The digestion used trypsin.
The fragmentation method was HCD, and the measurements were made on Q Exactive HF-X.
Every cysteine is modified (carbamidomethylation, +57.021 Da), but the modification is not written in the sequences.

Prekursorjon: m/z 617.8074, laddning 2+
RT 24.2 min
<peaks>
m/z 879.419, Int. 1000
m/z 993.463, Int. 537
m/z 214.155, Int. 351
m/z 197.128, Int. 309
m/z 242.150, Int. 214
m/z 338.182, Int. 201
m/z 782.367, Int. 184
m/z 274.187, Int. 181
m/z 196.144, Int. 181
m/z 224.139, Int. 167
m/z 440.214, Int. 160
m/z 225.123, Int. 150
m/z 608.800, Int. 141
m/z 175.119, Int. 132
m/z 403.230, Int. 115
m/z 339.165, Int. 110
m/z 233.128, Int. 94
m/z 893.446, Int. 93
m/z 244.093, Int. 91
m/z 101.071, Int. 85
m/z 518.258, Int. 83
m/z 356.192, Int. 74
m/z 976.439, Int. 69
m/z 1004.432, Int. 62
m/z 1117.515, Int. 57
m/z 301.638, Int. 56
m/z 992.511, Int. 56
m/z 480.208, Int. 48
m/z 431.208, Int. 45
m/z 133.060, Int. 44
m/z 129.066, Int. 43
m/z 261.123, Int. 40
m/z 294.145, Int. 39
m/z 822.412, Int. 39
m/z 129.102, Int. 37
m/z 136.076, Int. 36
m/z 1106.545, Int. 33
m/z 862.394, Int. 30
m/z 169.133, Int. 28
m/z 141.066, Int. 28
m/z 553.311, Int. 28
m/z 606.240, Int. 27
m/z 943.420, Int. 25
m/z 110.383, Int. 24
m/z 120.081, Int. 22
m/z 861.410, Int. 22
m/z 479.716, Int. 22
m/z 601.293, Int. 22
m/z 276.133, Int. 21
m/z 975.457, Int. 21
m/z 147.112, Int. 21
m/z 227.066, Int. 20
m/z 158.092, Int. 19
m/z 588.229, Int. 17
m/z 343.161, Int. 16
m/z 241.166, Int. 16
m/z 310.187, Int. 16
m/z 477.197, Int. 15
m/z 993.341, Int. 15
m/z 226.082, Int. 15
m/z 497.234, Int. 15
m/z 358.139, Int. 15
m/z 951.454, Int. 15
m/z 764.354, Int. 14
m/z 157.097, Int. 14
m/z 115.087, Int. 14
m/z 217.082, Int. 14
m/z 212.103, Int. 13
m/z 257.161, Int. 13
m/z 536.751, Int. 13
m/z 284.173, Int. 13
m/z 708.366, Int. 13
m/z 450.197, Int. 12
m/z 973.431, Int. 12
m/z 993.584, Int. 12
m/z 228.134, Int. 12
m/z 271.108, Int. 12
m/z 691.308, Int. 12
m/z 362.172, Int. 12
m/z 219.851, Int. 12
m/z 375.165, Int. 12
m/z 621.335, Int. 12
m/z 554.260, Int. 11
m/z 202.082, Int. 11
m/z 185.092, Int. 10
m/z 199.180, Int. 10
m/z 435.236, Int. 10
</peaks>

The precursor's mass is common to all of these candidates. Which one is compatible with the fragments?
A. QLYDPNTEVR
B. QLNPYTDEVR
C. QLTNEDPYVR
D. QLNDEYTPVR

Choice B (QLNPYTDEVR). Number of matched b and y ions: 7 for A, 12 for B, 6 for C and 9 for D.

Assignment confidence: 0.99
Peaks accounted for:
y(1)	175.119
y(2)	274.187
y(3)	403.230
y(4)	518.258
y(6)	782.367
y(7)	879.419
y(7)(2+)	440.214
y(8)	993.463
y(8)(2+)	497.234
y(9)	1106.545
b(2)	242.150
b(3)	356.192
y(1)-NH3	158.092
y(2)-NH3	257.161
y(5)-H2O	601.293
y(5)-NH3(2+)	301.638
y(6)-H2O	764.354
y(7)-H2O	861.410
y(7)-NH3	862.394
y(7)-H2O(2+)	431.208
y(8)-H2O	975.457
y(8)-NH3	976.439
b(2)-H2O	224.139
b(2)-NH3	225.123
b(3)-H2O	338.182
b(3)-NH3	339.165
b(4)-H2O	435.236
b(8)-H2O	943.420
a(1)	101.071
a(2)	214.155
precursor-H2O(2+)	608.800
int NP	212.103
int TD	217.082
int LN	228.134
int PY-CO	233.128
int PY	261.123
int PYT	362.172
int NPY	375.165
int PYTD	477.197
int PYTDE	606.240
immonium Y	136.076